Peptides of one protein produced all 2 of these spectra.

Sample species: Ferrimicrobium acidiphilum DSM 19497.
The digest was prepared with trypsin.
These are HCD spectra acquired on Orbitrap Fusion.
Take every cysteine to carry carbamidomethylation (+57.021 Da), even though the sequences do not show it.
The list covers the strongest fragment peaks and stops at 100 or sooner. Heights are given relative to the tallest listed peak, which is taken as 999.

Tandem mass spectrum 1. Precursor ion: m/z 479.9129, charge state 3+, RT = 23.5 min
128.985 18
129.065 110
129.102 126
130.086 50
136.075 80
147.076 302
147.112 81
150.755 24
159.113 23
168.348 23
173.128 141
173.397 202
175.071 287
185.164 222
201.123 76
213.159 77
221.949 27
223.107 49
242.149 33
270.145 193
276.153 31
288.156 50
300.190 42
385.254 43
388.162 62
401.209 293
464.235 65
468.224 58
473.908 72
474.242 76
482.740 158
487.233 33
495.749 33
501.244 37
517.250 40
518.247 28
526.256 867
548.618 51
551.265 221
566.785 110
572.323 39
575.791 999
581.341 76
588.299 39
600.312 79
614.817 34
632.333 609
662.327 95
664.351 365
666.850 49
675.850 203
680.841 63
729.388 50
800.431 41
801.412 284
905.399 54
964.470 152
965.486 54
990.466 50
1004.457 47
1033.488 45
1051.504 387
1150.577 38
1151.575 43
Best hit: SSLVSYHLSSTEK
Conf.: 99%
Labelled peaks:
y1-H2O	129.102
y1-NH3	130.086
imm(Y)	136.075
a2	147.076
y1	147.112
int SL-CO	173.128
b2	175.071
int LV-CO	185.164
int SL	201.123
int LV	213.159
b3-H2O	270.145
y2	276.153
b3	288.156
int SLV	300.190
int SYH	388.162
y7++	401.209
y4	464.235
prec-H2O+++	473.908
prec-NH3+++	474.242
y8++	482.740
int VSYH	487.233
int SYHL	501.244
y9-H2O++	517.250
y9++	526.256
y5	551.265
y10-H2O++	566.785
y10++	575.791
y11++	632.333
y6	664.351
y12-H2O++	666.850
y12++	675.850
y7	801.412
y8	964.470
y9-H2O	1033.488
y9	1051.504
y10	1150.577
y10 13C	1151.575

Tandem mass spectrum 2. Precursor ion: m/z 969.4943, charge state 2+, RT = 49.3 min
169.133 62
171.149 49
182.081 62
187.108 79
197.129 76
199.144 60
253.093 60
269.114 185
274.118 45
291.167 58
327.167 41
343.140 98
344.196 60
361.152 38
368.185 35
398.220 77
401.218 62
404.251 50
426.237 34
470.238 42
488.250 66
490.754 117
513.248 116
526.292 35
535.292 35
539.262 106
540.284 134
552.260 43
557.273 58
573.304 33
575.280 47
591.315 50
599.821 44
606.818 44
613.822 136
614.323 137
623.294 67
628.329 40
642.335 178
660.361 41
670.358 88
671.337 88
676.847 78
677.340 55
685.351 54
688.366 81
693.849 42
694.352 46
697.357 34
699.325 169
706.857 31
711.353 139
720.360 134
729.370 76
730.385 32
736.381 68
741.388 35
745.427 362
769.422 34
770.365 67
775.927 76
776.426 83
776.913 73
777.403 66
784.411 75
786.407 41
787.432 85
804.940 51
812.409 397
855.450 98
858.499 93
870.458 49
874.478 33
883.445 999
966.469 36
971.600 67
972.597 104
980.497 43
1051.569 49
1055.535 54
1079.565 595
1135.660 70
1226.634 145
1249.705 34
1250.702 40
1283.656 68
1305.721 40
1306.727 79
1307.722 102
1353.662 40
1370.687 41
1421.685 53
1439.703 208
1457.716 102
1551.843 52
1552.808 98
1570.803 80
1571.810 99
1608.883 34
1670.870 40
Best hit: FLHDWLAPVFGSSLVSY
Conf.: 99%
Labelled peaks:
int PV-CO	169.133
y1	182.081
int VS	187.108
int PV	197.129
int HD	253.093
y2	269.114
int PVF	344.196
y3	368.185
b3	398.220
int PVFG	401.218
int PVFGS	488.250
b8++	490.754
b4	513.248
b9++	540.284
int LHDW	552.260
int PVFGSS	575.280
b10++	613.822
b10++ 13C	614.323
b11++	642.335
b12-H2O++	676.847
b5	699.325
b13-H2O++	720.360
b13++	729.370
a6	784.411
b6	812.409
a7	855.450
b7	883.445
b8	980.497
a9	1051.569
y10	1055.535
b9	1079.565
b10	1226.634
b11	1283.656
b12	1370.687
b13-H2O	1439.703
b13	1457.716
b14-H2O	1552.808
b14	1570.803
b14 13C	1571.810

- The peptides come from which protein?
  NADH-quinone oxidoreductase subunit L (nuoL, A0A0D8FYQ5).

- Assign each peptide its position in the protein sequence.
  FLHDWLAPVFGSSLVSY (482-498), SSLVSYHLSSTEK (493-505).

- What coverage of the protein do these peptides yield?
  covered=24; length=625 residues; coverage=4%